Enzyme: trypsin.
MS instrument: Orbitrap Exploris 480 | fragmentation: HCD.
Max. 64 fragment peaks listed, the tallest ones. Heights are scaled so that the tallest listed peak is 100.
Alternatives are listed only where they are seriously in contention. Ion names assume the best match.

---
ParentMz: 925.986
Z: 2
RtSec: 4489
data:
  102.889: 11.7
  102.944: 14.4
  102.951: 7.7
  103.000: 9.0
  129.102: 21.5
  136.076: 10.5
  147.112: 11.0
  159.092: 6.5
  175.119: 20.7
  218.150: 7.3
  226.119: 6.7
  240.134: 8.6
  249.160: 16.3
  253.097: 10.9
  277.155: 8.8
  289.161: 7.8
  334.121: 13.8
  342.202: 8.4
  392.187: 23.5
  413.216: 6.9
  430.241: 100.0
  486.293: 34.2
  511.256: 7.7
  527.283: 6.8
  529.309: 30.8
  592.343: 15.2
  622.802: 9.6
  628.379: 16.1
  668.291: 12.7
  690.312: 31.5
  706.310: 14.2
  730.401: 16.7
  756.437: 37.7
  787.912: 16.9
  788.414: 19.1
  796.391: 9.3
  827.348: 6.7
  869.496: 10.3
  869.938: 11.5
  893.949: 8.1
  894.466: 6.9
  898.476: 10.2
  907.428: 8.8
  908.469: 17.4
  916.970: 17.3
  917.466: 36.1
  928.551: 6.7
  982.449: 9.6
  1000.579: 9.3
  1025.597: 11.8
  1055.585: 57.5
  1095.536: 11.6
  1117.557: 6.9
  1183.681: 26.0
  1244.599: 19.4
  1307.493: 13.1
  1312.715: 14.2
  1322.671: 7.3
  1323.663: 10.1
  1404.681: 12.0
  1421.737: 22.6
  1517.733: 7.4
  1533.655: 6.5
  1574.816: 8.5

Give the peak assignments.
| m/z | ion |
|---|---|
| 175.119 | y1 +R |
| 430.241 | y4 +PSA |
| 529.309 | y5 +V |
| 628.379 | y6 +V |
| 756.437 | y7 +Q |
| 1055.585 | y10 +EGI |
| 1183.681 | y11 +K |
| 592.343 | y11^2 |
| 1312.715 | y12 +E |
| 730.401 | y13^2 +F |
| 1574.816 | y14 +D |
| 787.912 | y14^2 |
| 277.155 | b2 +LY |
| 668.291 | b5 +DFE |
| 796.391 | b6 +K |
| 982.449 | b8 +EG |
| 1095.536 | b9 +I |
| 1322.671 | b11 +QV |
| 1421.737 | b12 +V |
| 413.216 | y4-17 |
| 907.428 | b7-18 |
| 249.160 | a2 |
| 917.466 | precursor-17^2 |
| 136.076 | Y immonium |
| 788.414 | y14^2 iso1 |
| 1323.663 | b11 iso1 |

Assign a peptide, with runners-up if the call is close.
LYDFEKEGIQVVPSAR (99%)

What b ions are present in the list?
b2, b5, b6, b8, b9, b11 and b12.

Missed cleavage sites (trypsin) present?
The sequence shows 1: after K6.